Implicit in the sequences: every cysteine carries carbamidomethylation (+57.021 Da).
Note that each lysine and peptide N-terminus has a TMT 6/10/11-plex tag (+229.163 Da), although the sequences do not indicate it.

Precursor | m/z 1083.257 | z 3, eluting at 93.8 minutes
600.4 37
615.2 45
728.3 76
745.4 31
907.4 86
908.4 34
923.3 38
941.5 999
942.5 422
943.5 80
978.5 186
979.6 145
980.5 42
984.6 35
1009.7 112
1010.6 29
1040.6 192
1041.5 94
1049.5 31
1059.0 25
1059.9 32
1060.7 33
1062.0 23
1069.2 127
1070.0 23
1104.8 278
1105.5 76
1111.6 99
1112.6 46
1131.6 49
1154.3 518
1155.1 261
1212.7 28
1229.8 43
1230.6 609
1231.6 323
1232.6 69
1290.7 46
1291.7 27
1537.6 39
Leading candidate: unassigned
Measured neutral mass: 3246.749 Da

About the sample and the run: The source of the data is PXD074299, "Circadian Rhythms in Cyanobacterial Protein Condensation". Species of origin: Synechococcus elongatus PCC 7942 = FACHB-805. Pellet and supernatant proteins chloroform-methanol extracted, trypsin digested, TMT labelled and fractionated; nano C18 Reprosil column, 180 min ACN gradient, Orbitrap Fusion Lumos DDA top20 HCD. Experimental condition: strain: PCC 7942; time: dawn; extract: soluble supernatant fraction. Proteins were subjected to digestion with trypsin. Setup: Orbitrap Fusion Lumos, CID. Low-resolution MS/MS; allow 0.5 m/z on fragment masses.